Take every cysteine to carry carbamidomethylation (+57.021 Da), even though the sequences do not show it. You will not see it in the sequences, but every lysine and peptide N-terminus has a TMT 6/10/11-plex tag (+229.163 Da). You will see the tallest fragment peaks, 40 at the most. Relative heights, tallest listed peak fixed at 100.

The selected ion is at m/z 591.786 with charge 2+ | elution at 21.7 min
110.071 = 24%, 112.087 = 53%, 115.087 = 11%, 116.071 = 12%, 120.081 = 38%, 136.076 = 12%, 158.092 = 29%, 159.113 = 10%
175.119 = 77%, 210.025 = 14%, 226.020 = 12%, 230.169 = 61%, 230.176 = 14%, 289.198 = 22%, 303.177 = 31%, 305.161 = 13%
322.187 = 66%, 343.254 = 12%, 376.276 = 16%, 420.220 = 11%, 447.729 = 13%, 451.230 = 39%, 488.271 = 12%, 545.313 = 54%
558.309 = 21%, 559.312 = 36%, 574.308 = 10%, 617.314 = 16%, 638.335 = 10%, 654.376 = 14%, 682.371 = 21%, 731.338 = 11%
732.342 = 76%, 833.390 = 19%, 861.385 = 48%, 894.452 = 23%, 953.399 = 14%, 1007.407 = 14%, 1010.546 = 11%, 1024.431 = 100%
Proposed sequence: SGNEDEFR
ID confidence: confident
Formula: C46[13C]4H76N13[15N]O19
Backbone bonds with an ion: 5 of 7
Neutral mass: 1181.557 Da
What each peak is:
ion	m/z
y1	175.12
b5	732.34
y2	322.19
immonium R-NH3	112.09
b6	861.39
y3	451.23
immonium F	120.08
y1-NH3	158.09
a6	833.39
b4	617.31
y2-NH3	305.16
b3	488.27

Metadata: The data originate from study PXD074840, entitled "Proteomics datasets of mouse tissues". The sample originates from Mus musculus. Sample details: strain: C57BL/6N; sex: male and female mixed in TMT set. The digest was prepared with trypsin. Instrument = Orbitrap Exploris 240; fragmentation = HCD.